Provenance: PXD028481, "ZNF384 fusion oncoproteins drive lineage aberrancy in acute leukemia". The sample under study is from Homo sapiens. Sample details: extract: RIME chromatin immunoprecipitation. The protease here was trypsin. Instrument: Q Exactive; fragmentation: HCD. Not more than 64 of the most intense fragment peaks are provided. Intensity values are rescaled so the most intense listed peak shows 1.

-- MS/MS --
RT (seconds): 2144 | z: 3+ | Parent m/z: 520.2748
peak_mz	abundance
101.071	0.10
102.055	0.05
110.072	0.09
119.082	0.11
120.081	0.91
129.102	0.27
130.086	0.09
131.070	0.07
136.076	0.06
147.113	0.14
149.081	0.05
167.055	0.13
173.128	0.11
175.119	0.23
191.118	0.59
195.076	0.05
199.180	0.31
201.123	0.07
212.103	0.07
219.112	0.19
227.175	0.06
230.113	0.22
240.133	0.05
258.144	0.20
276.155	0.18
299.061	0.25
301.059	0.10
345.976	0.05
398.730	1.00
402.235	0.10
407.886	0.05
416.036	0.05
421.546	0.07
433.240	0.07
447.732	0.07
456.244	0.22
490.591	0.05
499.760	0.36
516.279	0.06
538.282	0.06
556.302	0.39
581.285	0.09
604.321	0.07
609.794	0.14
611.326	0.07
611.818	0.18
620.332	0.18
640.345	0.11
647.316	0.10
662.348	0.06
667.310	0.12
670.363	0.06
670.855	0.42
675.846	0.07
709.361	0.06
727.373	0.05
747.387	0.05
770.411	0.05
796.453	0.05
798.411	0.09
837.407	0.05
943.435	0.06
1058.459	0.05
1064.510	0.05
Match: AFTQLSN(deam)LQSHRR
Reliability: near certain
Close rivals: none found
PTMs: deamidation on N7; Formula: C66H107N23O21; Calculated mass: 1557.8012 Da; Intensity explained: 59%; Protein: Zinc finger protein 384 (ZNF384, Q8TF68); Protein positions: 383-395; Organism: Homo sapiens; Order taken from the database: A1-F2, L8-R12
Fragment annotation: 101.071 = imm. Q; 110.072 = imm. H; 120.081 = imm. F; 173.128 = int LS-CO; 175.119 = y1+; 191.118 = a2+; 201.123 = int LS; 212.103 = int TQ-H2O; 219.112 = b2+; 230.113 = int TQ; 398.730 = y6++; 447.732 = y7-NH3++; 456.244 = y7++; 499.760 = y8++; 538.282 = y4-NH3+; 556.302 = y9++; 611.326 = y10-H2O++; 611.818 = y10-NH3++; 620.332 = y10++; 662.348 = y11-NH3++; 670.855 = y11++; 796.453 = y6+